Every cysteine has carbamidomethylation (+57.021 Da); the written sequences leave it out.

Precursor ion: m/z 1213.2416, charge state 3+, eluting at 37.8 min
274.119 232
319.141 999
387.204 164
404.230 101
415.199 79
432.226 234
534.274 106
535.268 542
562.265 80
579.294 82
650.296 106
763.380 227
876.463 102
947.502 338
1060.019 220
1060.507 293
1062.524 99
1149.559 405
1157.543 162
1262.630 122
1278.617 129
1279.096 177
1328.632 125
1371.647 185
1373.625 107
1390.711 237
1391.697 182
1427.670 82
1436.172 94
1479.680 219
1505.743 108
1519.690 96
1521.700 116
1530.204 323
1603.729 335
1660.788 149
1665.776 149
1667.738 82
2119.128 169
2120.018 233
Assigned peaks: y4 at 535.268 | y5 at 650.296 | y6 at 763.380 | y7 at 876.463 | y8 at 947.502 | y9 at 1062.524 | y10 at 1149.559 | y11 at 1262.630 | y12 at 1390.711 | y13 at 1505.743 | y14 at 1665.776 | y18^2 at 1060.019 | y22^2 at 1278.617 | y24^2 at 1371.647 | y25^2 at 1436.172 | y26^2 at 1479.680 | y27^2 at 1530.204 | y28^2 at 1603.729 | b3 at 319.141 | b4 at 432.226 | b5 at 579.294 | b14 at 1519.690 | y25-NH3^2 at 1427.670 | y27-NH3^2 at 1521.700 | b4-NH3 at 415.199 | b5-NH3 at 562.265 | a4 at 404.230
Suggested sequence: GNFLFTSESVNEGHPDKICDQISDAILDSCLR (0.99)
Elemental formula: C154H241N43O55S2
Monoisotopic mass: 3636.6825 Da
Precursor error: +5.6 ppm
Explained intensity: 73%
Bonds covered: 19 of 31
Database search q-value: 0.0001
Measured neutral mass: 3636.703 Da
Residues whose order the peaks leave open: G1-F3, S9-V10, N11-H14, P15-I18, S29-R32

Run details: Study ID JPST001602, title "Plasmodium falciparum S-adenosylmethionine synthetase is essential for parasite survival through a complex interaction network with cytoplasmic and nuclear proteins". Experimental condition: organism: Plasmodium falciparum; strain: NF54; extract: streptavidin pull-down of biotinylated proteins; method: nanoLC-MS/MS Orbitrap Exploris 480 DDA positive mode. The proteins were cleaved with trypsin. Method used for fragmentation: HCD.